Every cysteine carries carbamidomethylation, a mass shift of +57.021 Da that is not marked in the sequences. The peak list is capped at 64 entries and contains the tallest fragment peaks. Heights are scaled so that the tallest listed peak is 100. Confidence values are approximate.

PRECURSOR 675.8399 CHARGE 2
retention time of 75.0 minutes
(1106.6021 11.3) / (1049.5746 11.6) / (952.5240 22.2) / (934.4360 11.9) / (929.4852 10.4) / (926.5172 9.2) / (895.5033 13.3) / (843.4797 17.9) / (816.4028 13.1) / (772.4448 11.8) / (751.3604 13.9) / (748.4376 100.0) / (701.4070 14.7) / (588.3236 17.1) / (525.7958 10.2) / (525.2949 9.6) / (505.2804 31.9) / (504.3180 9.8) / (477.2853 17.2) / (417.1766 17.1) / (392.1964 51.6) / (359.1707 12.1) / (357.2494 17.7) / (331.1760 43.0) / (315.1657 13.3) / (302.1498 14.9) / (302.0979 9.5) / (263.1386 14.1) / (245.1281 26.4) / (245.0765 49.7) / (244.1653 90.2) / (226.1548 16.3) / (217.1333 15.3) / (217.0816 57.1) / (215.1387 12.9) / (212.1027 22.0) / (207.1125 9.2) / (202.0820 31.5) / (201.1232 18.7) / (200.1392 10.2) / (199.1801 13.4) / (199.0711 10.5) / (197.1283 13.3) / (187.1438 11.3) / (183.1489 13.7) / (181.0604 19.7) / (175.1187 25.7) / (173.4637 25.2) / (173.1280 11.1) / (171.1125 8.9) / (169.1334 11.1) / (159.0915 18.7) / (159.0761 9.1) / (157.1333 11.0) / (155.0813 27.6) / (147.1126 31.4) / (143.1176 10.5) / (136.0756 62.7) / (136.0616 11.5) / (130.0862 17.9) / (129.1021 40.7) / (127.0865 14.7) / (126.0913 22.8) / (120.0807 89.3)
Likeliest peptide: DEGPGFPFFLPK, very strong, 99%
Formula: C67H91N13O17
Monoisotopic mass: 1349.6656 Da
Precursor mass error: -0.3 ppm
Matched intensity: 51%
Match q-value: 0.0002
Precursor neutral mass: 1349.665 Da
Peak identities:
(1106.6021 11.3) (y10) / (1049.5746 11.6) (y9) / (952.5240 22.2) (y8) / (934.4360 11.9) (?) / (929.4852 10.4) (?) / (926.5172 9.2) (?) / (895.5033 13.3) (y7) / (843.4797 17.9) (?) / (816.4028 13.1) (?) / (772.4448 11.8) (?) / (751.3604 13.9) (?) / (748.4376 100.0) (y6) / (701.4070 14.7) (?) / (588.3236 17.1) (?) / (525.7958 10.2) (y9²⁺+i) / (525.2949 9.6) (y9²⁺) / (505.2804 31.9) (int PFFL) / (504.3180 9.8) (y4) / (477.2853 17.2) (?) / (417.1766 17.1) (?) / (392.1964 51.6) (int FPF) / (359.1707 12.1) (int GPGF) / (357.2494 17.7) (y3) / (331.1760 43.0) (?) / (315.1657 13.3) (?) / (302.1498 14.9) (int PGF) / (302.0979 9.5) (b3) / (263.1386 14.1) (?) / (245.1281 26.4) (?) / (245.0765 49.7) (b2) / (244.1653 90.2) (y2) / (226.1548 16.3) (y2-H2O) / (217.1333 15.3) (?) / (217.0816 57.1) (a2) / (215.1387 12.9) (?) / (212.1027 22.0) (int GPG) / (207.1125 9.2) (?) / (202.0820 31.5) (?) / (201.1232 18.7) (?) / (200.1392 10.2) (?) / (199.1801 13.4) (?) / (199.0711 10.5) (?) / (197.1283 13.3) (?) / (187.1438 11.3) (?) / (183.1489 13.7) (?) / (181.0604 19.7) (?) / (175.1187 25.7) (?) / (173.4637 25.2) (?) / (173.1280 11.1) (?) / (171.1125 8.9) (?) / (169.1334 11.1) (?) / (159.0915 18.7) (?) / (159.0761 9.1) (?) / (157.1333 11.0) (?) / (155.0813 27.6) (?) / (147.1126 31.4) (y1) / (143.1176 10.5) (?) / (136.0756 62.7) (?) / (136.0616 11.5) (?) / (130.0862 17.9) (y1-NH3) / (129.1021 40.7) (y1-H2O) / (127.0865 14.7) (?) / (126.0913 22.8) (?) / (120.0807 89.3) (Imm-F)

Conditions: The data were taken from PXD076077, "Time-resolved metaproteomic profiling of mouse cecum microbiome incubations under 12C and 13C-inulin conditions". Digest: trypsin. Run on Orbitrap Fusion, fragmented with HCD.